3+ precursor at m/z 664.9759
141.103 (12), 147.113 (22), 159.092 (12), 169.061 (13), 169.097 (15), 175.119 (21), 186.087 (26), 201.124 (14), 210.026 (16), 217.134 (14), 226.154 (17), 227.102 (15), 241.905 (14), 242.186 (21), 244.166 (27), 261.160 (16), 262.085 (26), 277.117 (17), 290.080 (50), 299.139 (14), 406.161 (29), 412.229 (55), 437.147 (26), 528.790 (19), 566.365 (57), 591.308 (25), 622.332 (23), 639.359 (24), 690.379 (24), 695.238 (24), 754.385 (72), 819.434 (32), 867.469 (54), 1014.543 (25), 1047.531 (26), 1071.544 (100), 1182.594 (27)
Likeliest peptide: C[+57.0215]EFEEVQGFLDQVAH[+57.0215]K
Probability correct: 70%
Could also be: something else (confidence 30%)
Measured neutral mass: 1991.906 Da
Labelled peaks:
1071.544 y9
754.385 y6
412.229 y3
867.469 y7
290.080 b2
406.161 int. EFE
1182.594 y10-NH3
186.087 int. QG
262.085 a2
437.147 b3
1014.543 y8
591.308 y10-H2O²⁺
695.238 b5
639.359 y5
622.332 y5-NH3
147.113 y1
277.117 int. EF
261.160 int. FL

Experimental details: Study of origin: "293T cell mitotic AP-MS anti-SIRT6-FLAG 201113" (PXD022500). The sample is from Homo sapiens. Digestion: trypsin. Fragmentation by HCD; spectra measured on Q Exactive HF.